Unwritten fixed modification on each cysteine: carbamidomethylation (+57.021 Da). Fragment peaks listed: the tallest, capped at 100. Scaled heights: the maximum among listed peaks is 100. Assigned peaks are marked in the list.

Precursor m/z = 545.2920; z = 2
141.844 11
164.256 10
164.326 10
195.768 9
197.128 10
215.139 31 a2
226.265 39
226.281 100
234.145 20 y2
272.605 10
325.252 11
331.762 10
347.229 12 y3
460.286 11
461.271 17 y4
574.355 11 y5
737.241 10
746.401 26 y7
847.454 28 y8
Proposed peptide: ELTGDINLSK
Assignment confidence: near certain
Molecular formula: C46H80N12O18
Mass error: -1.7 ppm
Intensity explained: 38%
Bonds covered: 6 of 9
Source protein: Uncharacterized protein (CHLRE_17g744147v5, A0A2K3CS00)
Position in protein: 584-593
Neutral mass: 1088.569 Da
Order taken from the database: E1-L2, G4-D5, S9-K10

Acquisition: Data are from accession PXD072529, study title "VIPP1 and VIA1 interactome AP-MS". Species listed for the study: Synechocystis sp. PCC 6803 and Chlamydomonas reinhardtii. Sample details: extract: co-immunoprecipitation eluate, in-gel trypsin digest. Enzyme used for proteolysis: trypsin. The experiment used HCD for fragmentation.